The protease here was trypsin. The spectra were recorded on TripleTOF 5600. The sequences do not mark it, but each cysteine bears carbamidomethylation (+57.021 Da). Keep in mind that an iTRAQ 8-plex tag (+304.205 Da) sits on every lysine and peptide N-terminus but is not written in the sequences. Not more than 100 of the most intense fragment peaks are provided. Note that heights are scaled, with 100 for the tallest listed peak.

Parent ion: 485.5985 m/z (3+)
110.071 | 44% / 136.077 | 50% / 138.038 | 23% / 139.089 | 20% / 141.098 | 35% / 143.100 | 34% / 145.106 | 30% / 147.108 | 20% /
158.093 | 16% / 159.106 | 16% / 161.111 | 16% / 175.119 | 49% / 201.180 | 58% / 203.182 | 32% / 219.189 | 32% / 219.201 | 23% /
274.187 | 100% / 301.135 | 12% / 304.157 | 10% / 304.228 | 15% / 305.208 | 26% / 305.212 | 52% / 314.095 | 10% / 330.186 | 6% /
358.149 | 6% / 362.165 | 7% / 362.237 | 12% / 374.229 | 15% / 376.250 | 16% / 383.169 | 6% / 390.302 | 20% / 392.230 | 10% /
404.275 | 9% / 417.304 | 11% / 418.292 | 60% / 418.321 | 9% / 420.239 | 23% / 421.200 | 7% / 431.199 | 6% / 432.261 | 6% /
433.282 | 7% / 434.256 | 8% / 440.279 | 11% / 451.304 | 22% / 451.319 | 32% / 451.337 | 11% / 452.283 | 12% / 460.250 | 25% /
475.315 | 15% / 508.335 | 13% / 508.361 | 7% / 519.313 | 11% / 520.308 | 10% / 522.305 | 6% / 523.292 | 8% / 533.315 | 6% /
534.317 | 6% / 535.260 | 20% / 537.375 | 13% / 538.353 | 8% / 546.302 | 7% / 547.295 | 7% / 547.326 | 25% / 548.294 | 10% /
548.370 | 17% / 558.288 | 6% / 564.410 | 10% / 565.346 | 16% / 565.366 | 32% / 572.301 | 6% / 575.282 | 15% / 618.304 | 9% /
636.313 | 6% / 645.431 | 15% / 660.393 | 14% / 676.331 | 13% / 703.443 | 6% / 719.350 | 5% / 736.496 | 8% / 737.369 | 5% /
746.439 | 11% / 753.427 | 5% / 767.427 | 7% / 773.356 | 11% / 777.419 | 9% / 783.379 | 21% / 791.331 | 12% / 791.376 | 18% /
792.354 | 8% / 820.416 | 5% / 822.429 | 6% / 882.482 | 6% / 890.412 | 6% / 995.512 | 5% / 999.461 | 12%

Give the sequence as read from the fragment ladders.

The neutral mass calculated from the precursor m/z 485.5985 and charge 3+ is 1453.774 Da.

y-ion ladder, read starting at the C-terminus, from H2O plus a proton (19.018):
y1 175.119: +156.101 = R
y2 274.187: +99.068 = V
y? 460.250: +186.063 = tentatively W, or A + D, or E + G, order unknown
y? 575.282: +115.032 = D
y? 676.331: +101.049 = T
y? 890.412: +214.081 = tentatively D + V, order unknown
Spacing between the final y ion and MH+: 564.37 = tentatively F + L/I, after taking off the terminal +304.21, order unknown

b ladder from the N-terminus, baseline proton = 1.007:
b1 418.292: +417.285 = L/I with the terminal +304.21
b2 565.366: +147.074 = F

Sequence with mass gaps: LF[214.081 Da]TD[186.063 Da]VR. L is written for L/I.

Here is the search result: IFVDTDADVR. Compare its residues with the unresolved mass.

Gap 214.081 -> VD (214.095)
Gap 186.063 -> AD (186.064)
The whole peptide comes to 1453.772 Da, against 1453.774 measured.

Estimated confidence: 0.99
Peak identities: y2 (274.187), b1 (418.292), cleaved tag (305.212), y1 (175.119), b2 (565.366), y4 (460.250), a1 (390.302), y1-NH3 (158.093), y5 (575.282), y6 (676.331), a2 (537.375), y7-H2O (773.356), y8 (890.412)